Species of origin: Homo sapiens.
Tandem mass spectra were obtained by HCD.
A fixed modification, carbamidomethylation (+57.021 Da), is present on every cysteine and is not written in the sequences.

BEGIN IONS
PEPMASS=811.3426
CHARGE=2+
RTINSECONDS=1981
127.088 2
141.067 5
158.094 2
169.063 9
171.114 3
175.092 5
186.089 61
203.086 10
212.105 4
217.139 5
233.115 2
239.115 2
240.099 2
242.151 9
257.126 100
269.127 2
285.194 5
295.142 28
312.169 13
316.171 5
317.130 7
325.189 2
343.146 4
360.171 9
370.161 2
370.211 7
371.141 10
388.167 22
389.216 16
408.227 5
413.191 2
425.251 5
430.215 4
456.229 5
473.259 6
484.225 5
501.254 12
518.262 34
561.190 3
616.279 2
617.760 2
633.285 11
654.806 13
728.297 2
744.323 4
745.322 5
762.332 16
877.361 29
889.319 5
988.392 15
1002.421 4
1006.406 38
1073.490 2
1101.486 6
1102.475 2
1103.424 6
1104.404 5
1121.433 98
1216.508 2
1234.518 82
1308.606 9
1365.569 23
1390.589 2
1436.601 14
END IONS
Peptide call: ANAMLDEDEDERVD [99%]
PTMs: none; Calculated mass: 1620.6573 Da; Precursor error: +8.2 ppm; Explained intensity: 81%; Bond coverage: 11 of 13; Protein: Ubiquitin-associated domain-containing protein 1 (UBAC1, Q9BSL1); Protein positions: 180-193; Species: Homo sapiens; Stretches of unproven order: A1-N2, V13-D14
Ion assignments: 158.094 a2, 169.063 b2-NH3, 175.092 int AM-CO, 186.089 b2, 203.086 int AM, 233.115 y2, 239.115 b3-H2O, 240.099 b3-NH3, 257.126 b3, 316.171 int AML, 317.130 int NAM, 360.171 a4, 370.161 b4-H2O, 371.141 b4-NH3, 388.167 b4, 389.216 y3, 430.215 int NAML, 473.259 a5, 484.225 b5-NH3, 501.254 b5, 518.262 y4, 616.279 b6, 617.760 y10++, 633.285 y5, 728.297 b7-NH3, 744.323 y6-H2O, 745.322 b7, 762.332 y6, 877.361 y7, 988.392 y8-H2O, 1006.406 y8, 1103.424 y9-H2O, 1121.433 y9, 1216.508 y10-H2O, 1234.518 y10, 1365.569 y11, 1436.601 y12